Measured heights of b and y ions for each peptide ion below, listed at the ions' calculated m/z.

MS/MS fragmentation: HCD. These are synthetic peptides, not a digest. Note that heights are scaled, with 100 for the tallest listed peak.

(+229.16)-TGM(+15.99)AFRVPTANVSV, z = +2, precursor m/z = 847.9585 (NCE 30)
m/z: 205.12; h: 16; label: y2
m/z: 304.19; h: 4; label: y3
m/z: 331.22; h: 28; label: b1
m/z: 388.24; h: 11; label: b2
m/z: 418.23; h: 4; label: y4
m/z: 504.78; h: 7; label: b7++
m/z: 535.27; h: 5; label: b3
m/z: 603.83; h: 7; label: b9++
m/z: 606.31; h: 6; label: b4
m/z: 639.35; h: 9; label: b10++
m/z: 687.37; h: 25; label: y7
m/z: 696.37; h: 94; label: b11++
m/z: 745.90; h: 100; label: b12++
m/z: 753.38; h: 5; label: b5
m/z: 786.44; h: 10; label: y8
m/z: 789.42; h: 67; label: b13++
m/z: 909.48; h: 7; label: b6
m/z: 942.54; h: 9; label: y9
m/z: 1008.55; h: 11; label: b7
m/z: 1089.61; h: 6; label: y10
m/z: 1160.64; h: 16; label: y11
m/z: 1364.70; h: 5; label: y13

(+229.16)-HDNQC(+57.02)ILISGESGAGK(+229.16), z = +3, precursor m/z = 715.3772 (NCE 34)
m/z: 298.65; h: 1; label: b3++
m/z: 324.70; h: 2; label: y5++
m/z: 362.68; h: 23; label: b4++
m/z: 367.23; h: 2; label: b1
m/z: 376.28; h: 17; label: y1
m/z: 433.30; h: 47; label: y2
m/z: 442.70; h: 100; label: b5++
m/z: 482.26; h: 6; label: b2
m/z: 499.24; h: 66; label: b6++
m/z: 504.33; h: 19; label: y3
m/z: 555.78; h: 29; label: b7++
m/z: 561.36; h: 40; label: y4
m/z: 596.30; h: 5; label: b3
m/z: 612.32; h: 2; label: b8++
m/z: 648.39; h: 37; label: y5
m/z: 655.84; h: 2; label: b9++
m/z: 724.36; h: 11; label: b4
m/z: 777.43; h: 8; label: y6
m/z: 834.45; h: 22; label: y7
m/z: 884.39; h: 13; label: b5
m/z: 921.48; h: 35; label: y8
m/z: 997.47; h: 14; label: b6
m/z: 1034.57; h: 9; label: y9
m/z: 1110.56; h: 13; label: b7
m/z: 1147.65; h: 3; label: y10
m/z: 1223.64; h: 4; label: b8

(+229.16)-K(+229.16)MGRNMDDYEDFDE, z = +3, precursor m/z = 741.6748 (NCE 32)
m/z: 148.06; h: 28; label: y1
m/z: 263.09; h: 37; label: y2
m/z: 294.22; h: 4; label: b1++
m/z: 359.74; h: 1; label: b2++
m/z: 410.16; h: 4; label: y3
m/z: 466.30; h: 4; label: b4++
m/z: 523.32; h: 3; label: b5++
m/z: 587.43; h: 5; label: b1
m/z: 588.84; h: 3; label: b6++
m/z: 646.35; h: 36; label: b7++
m/z: 703.87; h: 83; label: b8++
m/z: 785.40; h: 13; label: b9++
m/z: 849.92; h: 24; label: b10++
m/z: 907.43; h: 100; label: b11++
m/z: 980.97; h: 5; label: b12++
m/z: 1038.48; h: 13; label: b13++

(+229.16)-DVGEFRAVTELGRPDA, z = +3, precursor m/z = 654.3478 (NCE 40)
m/z: 205.08; h: 5; label: y2
m/z: 302.13; h: 49; label: y3
m/z: 345.20; h: 42; label: b1
m/z: 444.27; h: 19; label: b2
m/z: 458.24; h: 3; label: y4
m/z: 467.25; h: 23; label: b6++
m/z: 501.29; h: 27; label: b3
m/z: 502.77; h: 4; label: b7++
m/z: 515.26; h: 14; label: y5
m/z: 552.31; h: 6; label: b8++
m/z: 602.83; h: 4; label: b9++
m/z: 628.34; h: 26; label: y6
m/z: 630.33; h: 100; label: b4
m/z: 666.36; h: 36; label: y12++
m/z: 667.35; h: 52; label: b10++
m/z: 723.89; h: 11; label: b11++
m/z: 730.88; h: 2; label: y13++
m/z: 752.40; h: 23; label: b12++
m/z: 757.38; h: 14; label: y7
m/z: 759.39; h: 8; label: y14++
m/z: 777.40; h: 13; label: b5
m/z: 808.92; h: 33; label: y15++
m/z: 858.43; h: 38; label: y8
m/z: 957.50; h: 18; label: y9
m/z: 1028.54; h: 20; label: y10

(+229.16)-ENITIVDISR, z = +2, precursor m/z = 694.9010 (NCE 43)
m/z: 175.12; h: 64; label: y1
m/z: 262.15; h: 15; label: y2
m/z: 359.21; h: 35; label: b1
m/z: 375.24; h: 100; label: y3
m/z: 473.26; h: 57; label: b2
m/z: 490.26; h: 8; label: y4
m/z: 586.34; h: 31; label: b3
m/z: 589.33; h: 5; label: y5
m/z: 687.39; h: 45; label: b4
m/z: 702.41; h: 5; label: y6
m/z: 800.47; h: 16; label: b5
m/z: 803.46; h: 8; label: y7
m/z: 899.54; h: 4; label: b6
m/z: 916.55; h: 4; label: y8
m/z: 1014.57; h: 18; label: b7
m/z: 1030.59; h: 6; label: y9

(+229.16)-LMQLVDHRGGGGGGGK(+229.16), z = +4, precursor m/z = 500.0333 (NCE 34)
m/z: 188.64; h: 2; label: y1++
m/z: 217.15; h: 6; label: y2++
m/z: 245.66; h: 2; label: y3++
m/z: 343.25; h: 22; label: b1
m/z: 356.87; h: 3; label: y10+++
m/z: 376.28; h: 23; label: y1
m/z: 395.21; h: 2; label: y11+++
m/z: 428.23; h: 3; label: y12+++
m/z: 433.30; h: 12; label: y2
m/z: 465.26; h: 1; label: b11+++
m/z: 466.27; h: 7; label: y9++
m/z: 474.29; h: 39; label: b2
m/z: 484.26; h: 1; label: b12+++
m/z: 490.32; h: 8; label: y3
m/z: 503.27; h: 2; label: b13+++
m/z: 534.80; h: 100; label: y10++
m/z: 547.34; h: 3; label: y4
m/z: 592.31; h: 45; label: y11++
m/z: 602.35; h: 59; label: b3
m/z: 604.36; h: 6; label: y5
m/z: 641.84; h: 30; label: y12++
m/z: 661.38; h: 3; label: y6
m/z: 697.38; h: 1; label: b11++
m/z: 698.39; h: 13; label: y13++
m/z: 715.44; h: 20; label: b4
m/z: 718.40; h: 2; label: y7
m/z: 725.89; h: 1; label: b12++
m/z: 754.40; h: 3; label: b13++
m/z: 762.42; h: 1; label: y14++
m/z: 775.43; h: 11; label: y8
m/z: 814.51; h: 1; label: b5
m/z: 929.53; h: 5; label: b6

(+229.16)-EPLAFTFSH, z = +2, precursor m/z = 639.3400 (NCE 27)
m/z: 156.08; h: 100; label: y1
m/z: 243.11; h: 51; label: y2
m/z: 359.21; h: 22; label: b1
m/z: 390.18; h: 13; label: y3
m/z: 491.22; h: 10; label: y4
m/z: 569.35; h: 6; label: b3
m/z: 638.29; h: 2; label: y5
m/z: 640.39; h: 25; label: b4
m/z: 709.33; h: 2; label: y6
m/z: 787.46; h: 20; label: b5
m/z: 888.50; h: 21; label: b6
m/z: 919.47; h: 6; label: y8
m/z: 1035.57; h: 16; label: b7
m/z: 1122.60; h: 24; label: b8

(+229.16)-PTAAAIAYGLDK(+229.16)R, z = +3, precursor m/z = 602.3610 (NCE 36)
m/z: 175.12; h: 19; label: y1
m/z: 266.69; h: 100; label: y2++
m/z: 324.21; h: 2; label: y3++
m/z: 409.26; h: 4; label: y5++
m/z: 428.27; h: 5; label: b2
m/z: 490.79; h: 5; label: y6++
m/z: 499.31; h: 8; label: b3
m/z: 526.31; h: 5; label: y7++
m/z: 532.38; h: 20; label: y2
m/z: 570.34; h: 16; label: b4
m/z: 582.85; h: 3; label: y8++
m/z: 618.37; h: 3; label: y9++
m/z: 641.38; h: 39; label: b5
m/z: 647.40; h: 2; label: y3
m/z: 653.89; h: 5; label: y10++
m/z: 689.41; h: 6; label: y11++
m/z: 739.93; h: 5; label: y12++
m/z: 754.47; h: 15; label: b6
m/z: 760.49; h: 1; label: y4
m/z: 815.98; h: 8; label: b12++
m/z: 817.51; h: 9; label: y5
m/z: 980.57; h: 6; label: y6
m/z: 988.57; h: 3; label: b8
m/z: 1045.59; h: 2; label: b9
m/z: 1051.61; h: 8; label: y7
m/z: 1164.69; h: 4; label: y8
m/z: 1235.73; h: 3; label: y9
m/z: 1273.70; h: 7; label: b11
m/z: 1306.77; h: 2; label: y10